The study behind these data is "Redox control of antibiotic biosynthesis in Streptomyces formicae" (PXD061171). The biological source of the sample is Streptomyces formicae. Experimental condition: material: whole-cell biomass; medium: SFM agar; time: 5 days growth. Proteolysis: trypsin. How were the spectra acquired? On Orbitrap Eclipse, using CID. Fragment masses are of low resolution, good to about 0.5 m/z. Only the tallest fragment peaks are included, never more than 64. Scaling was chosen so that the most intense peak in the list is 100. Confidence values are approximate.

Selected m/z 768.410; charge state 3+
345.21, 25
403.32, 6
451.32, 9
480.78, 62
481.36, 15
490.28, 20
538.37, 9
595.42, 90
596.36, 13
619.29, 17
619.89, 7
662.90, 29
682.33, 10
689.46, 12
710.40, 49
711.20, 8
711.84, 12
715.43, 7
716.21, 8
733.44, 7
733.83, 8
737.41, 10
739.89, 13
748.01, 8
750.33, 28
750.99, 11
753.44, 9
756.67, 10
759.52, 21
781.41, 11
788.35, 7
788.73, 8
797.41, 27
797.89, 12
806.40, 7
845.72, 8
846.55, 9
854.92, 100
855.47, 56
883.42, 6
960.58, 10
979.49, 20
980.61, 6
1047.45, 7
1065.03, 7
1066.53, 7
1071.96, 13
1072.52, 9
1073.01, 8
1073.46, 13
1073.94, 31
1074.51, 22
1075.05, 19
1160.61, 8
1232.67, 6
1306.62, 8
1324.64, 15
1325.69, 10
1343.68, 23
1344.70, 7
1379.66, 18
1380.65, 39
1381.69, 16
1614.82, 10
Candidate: [TMTpro]-RIN[Deamidated]GVDYNSPTADGSK[TMTpro]
Match confidence: high
Modified residues: a TMTpro tag on the N-terminus, deamidation on N3 and a TMTpro tag on K16
Monoisotopic mass: 2302.2050 Da
Intensity explained: 55%
Protein's organism: Streptomyces formicae
Neutral mass: 2302.208 Da
Marked peaks: 345.21 is b3++, 451.32 is y1, 480.78 is b6++, 490.28 is y7++, 538.37 is y2, 595.42 is y3, 596.36 is y3 13C, 619.29 is b8++, 662.90 is b9++, 689.46 is b3, 710.40 is y4, 711.84 is b10++, 781.41 is y5, 788.35 is b12-H2O++, 797.41 is b12++, 854.92 is b13++, 883.42 is b14++, 960.58 is b6, 979.49 is y7, 980.61 is y7 13C, 1066.53 is y8, 1306.62 is b9-H2O, 1324.64 is b9, 1325.69 is b9 13C, 1343.68 is y10, 1344.70 is y10 13C, 1614.82 is y13